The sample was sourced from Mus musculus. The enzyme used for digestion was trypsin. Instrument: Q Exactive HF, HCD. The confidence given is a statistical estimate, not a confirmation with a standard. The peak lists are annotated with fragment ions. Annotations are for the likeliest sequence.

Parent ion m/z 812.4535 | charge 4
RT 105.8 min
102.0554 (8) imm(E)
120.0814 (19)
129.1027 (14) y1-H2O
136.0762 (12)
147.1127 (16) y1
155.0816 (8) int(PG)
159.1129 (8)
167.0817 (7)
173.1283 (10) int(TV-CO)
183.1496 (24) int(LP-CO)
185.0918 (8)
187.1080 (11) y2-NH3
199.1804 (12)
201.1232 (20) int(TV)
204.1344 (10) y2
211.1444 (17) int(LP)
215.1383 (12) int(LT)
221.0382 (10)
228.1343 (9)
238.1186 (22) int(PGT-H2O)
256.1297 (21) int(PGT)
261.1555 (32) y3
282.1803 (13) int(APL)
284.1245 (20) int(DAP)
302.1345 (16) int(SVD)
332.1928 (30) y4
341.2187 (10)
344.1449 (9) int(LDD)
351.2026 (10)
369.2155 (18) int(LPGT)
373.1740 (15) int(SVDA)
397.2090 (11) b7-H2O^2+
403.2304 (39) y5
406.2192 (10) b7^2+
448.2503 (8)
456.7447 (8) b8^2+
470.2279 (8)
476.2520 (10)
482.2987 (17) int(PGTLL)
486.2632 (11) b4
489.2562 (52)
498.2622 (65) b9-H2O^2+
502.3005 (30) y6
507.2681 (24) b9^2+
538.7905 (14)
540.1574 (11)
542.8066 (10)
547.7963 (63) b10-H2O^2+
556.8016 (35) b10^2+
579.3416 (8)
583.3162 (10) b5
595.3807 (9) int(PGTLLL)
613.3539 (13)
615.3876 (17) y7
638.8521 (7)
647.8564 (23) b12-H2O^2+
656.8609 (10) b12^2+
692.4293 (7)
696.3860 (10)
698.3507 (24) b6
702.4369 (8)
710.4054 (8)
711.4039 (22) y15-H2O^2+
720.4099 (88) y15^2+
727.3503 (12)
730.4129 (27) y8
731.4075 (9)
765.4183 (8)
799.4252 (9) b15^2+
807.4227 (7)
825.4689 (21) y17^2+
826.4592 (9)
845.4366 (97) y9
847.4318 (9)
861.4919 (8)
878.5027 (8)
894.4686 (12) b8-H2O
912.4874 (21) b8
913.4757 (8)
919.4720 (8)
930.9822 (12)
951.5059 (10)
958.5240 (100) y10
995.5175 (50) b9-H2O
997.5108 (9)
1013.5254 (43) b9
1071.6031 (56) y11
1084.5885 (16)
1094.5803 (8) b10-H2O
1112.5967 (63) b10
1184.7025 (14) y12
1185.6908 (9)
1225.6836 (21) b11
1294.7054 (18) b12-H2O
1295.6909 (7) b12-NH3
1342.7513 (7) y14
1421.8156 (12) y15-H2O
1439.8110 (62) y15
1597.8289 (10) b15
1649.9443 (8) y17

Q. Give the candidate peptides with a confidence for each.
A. SERLPDLTTVISVDAPLPGTLLLDDIVAAGGK
ID confidence: 99%

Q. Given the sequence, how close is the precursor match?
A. Against the calculated m/z of 812.4512, the error is +2.8 ppm.

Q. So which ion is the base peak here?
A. Identity of m/z 958.5240: y10 - the last 10 residues (LDDIVAAGGK), charge 1+.

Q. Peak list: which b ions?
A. b4, b5, b6, b7, b8, b9, b10, b11, b12 and b15.

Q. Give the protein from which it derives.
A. Medium-chain acyl-CoA ligase ACSF2, mitochondrial (Acsf2, Q8VCW8), residues 207 to 238.